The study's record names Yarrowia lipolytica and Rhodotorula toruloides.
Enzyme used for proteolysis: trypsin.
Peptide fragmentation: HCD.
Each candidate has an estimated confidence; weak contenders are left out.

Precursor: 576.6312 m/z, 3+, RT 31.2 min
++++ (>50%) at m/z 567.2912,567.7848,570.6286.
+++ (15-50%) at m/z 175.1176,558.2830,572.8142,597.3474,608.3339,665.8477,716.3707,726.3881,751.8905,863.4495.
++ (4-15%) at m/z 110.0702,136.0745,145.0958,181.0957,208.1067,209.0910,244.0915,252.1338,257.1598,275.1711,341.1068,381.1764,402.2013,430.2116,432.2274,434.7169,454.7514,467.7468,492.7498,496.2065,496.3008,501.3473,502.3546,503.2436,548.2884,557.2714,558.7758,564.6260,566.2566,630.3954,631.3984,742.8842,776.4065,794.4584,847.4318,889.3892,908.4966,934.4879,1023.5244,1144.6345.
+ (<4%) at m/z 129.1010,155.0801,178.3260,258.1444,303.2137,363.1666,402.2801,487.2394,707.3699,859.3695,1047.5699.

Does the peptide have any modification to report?
No.

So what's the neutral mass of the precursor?
1726.872 Da, obtained as 3 × (m/z − 1.00728).

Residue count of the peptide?
A total of 16 residues.

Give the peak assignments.
y1 +R = 175.1176, y4 +AIH = 496.3008, y5 +T = 597.3474, y6 +E = 726.3881, y7 +H = 863.4495, y7^2 = 432.2274, y8 +A = 934.4879, y8^2 = 467.7468, y9 +L = 1047.5699, y10^2 +P = 572.8142, y11^2 +A = 608.3339, y12^2 +D = 665.8477, y13^2 +T = 716.3707, y14^2 +A = 751.8905, y13-H2O^2 = 707.3699, y14-H2O^2 = 742.8842, b2-H2O = 208.1067, b2-NH3 = 209.0910, b4-NH3 = 381.1764, b5-NH3 = 496.2065, b6-H2O = 566.2566, b9-H2O = 847.4318, b10-H2O^2 = 492.7498, b11-H2O^2 = 557.2714, p-H2O^3 = 570.6286, immonium H = 110.0702

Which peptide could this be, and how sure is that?
QPATDAPLAHETAIHR (99%)

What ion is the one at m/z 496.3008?
The peak at m/z 496.3008 is the ion y4, which here means the last 4 residues (AIHR), charge 1+.

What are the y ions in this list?
y1, y4, y5, y6, y7, y8, y9, y10, y11, y12, y13 and y14.